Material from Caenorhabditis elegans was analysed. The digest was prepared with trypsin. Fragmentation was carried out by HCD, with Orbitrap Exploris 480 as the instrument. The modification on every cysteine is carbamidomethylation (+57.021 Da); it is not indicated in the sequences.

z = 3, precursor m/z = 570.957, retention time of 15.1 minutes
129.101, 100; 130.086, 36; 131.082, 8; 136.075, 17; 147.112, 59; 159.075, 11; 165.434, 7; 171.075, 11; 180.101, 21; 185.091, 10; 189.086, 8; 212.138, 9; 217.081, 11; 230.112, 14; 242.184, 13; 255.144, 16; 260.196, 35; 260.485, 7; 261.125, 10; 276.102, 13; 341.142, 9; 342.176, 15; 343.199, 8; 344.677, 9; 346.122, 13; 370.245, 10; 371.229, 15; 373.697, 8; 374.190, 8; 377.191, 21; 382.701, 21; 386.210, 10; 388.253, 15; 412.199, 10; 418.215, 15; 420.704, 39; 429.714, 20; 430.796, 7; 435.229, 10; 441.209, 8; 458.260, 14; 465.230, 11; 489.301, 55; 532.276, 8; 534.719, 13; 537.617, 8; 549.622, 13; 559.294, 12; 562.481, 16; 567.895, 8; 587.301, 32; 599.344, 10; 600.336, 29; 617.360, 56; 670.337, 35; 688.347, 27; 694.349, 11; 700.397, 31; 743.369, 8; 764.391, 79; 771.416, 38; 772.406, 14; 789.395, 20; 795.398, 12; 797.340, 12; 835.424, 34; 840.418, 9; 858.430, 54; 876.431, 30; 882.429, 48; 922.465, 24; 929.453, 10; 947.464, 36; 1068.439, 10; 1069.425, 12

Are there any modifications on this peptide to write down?
Yes - oxidation on M10.

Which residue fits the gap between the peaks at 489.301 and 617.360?
Between the peaks lies a gap of 128.059, matching glutamine (Q), for which the residue mass is 128.059.

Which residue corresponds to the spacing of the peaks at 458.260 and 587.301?
With a residue mass of 129.043, glutamate (E) matches the gap of 129.041.

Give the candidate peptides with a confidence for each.
KISEETTSAM[Oxidation]QTQLK (very high, 99%)

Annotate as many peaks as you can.
129.101 [y_1-H2O] | 130.086 [y_1-NH3] | 131.082 [int SA-CO] | 147.112 [y_1] | 159.075 [int SA] | 171.075 [int TS-H2O] | 189.086 [int TS] | 217.081 [int SE] | 230.112 [int QT] | 242.184 [b_2] | 260.196 [y_2] | 276.102 [int M[Oxidation]Q] | 344.677 [b_6^2] | 346.122 [int SEE] | 370.245 [y_3-H2O] | 371.229 [y_3-NH3] | 373.697 [y_6-H2O^2] | 374.190 [y_6-NH3^2] | 382.701 [y_6^2] | 388.253 [y_3] | 418.215 [y_7^2] | 429.714 [b_8-H2O^2] | 458.260 [b_4] | 465.230 [b_9-H2O^2] | 489.301 [y_4] | 549.622 [parent-CH4SO^3] | 587.301 [b_5] | 599.344 [y_5-H2O] | 600.336 [y_5-NH3] | 617.360 [y_5] | 670.337 [b_6-H2O] | 688.347 [b_6] | 700.397 [y_6-CH4SO] | 764.391 [y_6] | 789.395 [b_7] | 835.424 [y_7] | 876.431 [b_8] | 922.465 [y_8] | 929.453 [b_9-H2O] | 947.464 [b_9]

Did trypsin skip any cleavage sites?
Yes, 1; the enzyme did not cut after K1.

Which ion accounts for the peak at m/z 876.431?
m/z 876.431, ion b_8, the first 8 residues (KISEETTS), charge 1+.

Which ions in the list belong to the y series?
y1, y2, y3, y4, y5, y6, y7 and y8.